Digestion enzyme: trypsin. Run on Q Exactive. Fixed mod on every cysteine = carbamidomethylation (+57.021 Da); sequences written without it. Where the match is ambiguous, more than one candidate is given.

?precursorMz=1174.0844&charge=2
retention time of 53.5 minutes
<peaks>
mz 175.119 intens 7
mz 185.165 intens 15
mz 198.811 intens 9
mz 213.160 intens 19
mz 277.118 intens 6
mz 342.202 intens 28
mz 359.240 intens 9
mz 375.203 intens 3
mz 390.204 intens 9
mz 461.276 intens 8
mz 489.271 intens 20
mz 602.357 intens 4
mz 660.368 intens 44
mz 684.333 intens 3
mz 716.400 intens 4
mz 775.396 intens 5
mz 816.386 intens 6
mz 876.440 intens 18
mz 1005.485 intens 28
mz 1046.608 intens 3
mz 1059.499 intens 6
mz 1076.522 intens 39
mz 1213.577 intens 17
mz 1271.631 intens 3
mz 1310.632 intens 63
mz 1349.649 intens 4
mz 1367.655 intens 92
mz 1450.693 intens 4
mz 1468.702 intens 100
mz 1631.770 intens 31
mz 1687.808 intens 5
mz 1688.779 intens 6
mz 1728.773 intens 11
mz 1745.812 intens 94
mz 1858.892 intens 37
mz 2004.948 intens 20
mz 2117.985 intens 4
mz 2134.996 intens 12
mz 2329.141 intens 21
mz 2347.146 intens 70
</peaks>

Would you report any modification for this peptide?
Negative.

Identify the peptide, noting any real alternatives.
VIEFINYTGPHAETDTAEAIR
Posterior probability: 99%
Could also be: none

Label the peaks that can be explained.
y1 at 175.119; a2 at 185.165; b2 at 213.160; internal EF at 277.118; b3 at 342.202; y3 at 359.240; internal FIN at 375.203; internal IEF at 390.204; a4 at 461.276; b4 at 489.271; b5 at 602.357; y6 at 660.368; y13 2+ at 684.333; b6 at 716.400; y7 at 775.396; y15 2+ at 816.386; y8 at 876.440; y9 at 1005.485; y10-NH3 at 1059.499; y10 at 1076.522; y11 at 1213.577; b11 at 1271.631; y12 at 1310.632; y13-H2O at 1349.649; y13 at 1367.655; y14-H2O at 1450.693; y14 at 1468.702; y15 at 1631.770; b15 at 1687.808; y16-NH3 at 1728.773; y16 at 1745.812; y17 at 1858.892; y19-NH3 at 2117.985; y19 at 2134.996; precursor at 2347.146